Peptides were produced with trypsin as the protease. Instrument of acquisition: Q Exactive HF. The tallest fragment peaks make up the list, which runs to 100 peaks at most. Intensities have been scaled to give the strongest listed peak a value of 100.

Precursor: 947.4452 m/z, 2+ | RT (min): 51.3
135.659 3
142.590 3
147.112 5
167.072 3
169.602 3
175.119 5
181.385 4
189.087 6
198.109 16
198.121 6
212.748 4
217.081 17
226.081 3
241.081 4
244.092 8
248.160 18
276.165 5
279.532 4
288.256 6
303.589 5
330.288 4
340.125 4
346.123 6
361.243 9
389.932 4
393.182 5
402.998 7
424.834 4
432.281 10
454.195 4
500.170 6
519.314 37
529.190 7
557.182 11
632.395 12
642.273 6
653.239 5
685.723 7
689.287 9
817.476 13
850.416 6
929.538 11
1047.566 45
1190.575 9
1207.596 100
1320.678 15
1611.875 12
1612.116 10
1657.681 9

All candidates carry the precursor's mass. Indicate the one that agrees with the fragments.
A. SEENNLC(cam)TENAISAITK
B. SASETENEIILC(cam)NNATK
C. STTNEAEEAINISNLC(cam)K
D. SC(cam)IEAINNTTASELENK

The peptide is SEENNLC(cam)TENAISAITK (A). How many b and y ions match? 12 for A, 2 for B, 2 for C and 1 for D.

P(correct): 0.99
Labelled peaks:
y1+	147.112
a2+	189.087
b2+	217.081
internal-EN-H2O	226.081
internal-EN	244.092
y2+	248.160
b3+	346.123
y3+	361.243
y4+	432.281
y5+	519.314
b5-NH3+	557.182
y6+	632.395
y8+	817.476
y10+	1047.566
y11-NH3+	1190.575
y11+	1207.596
y12+	1320.678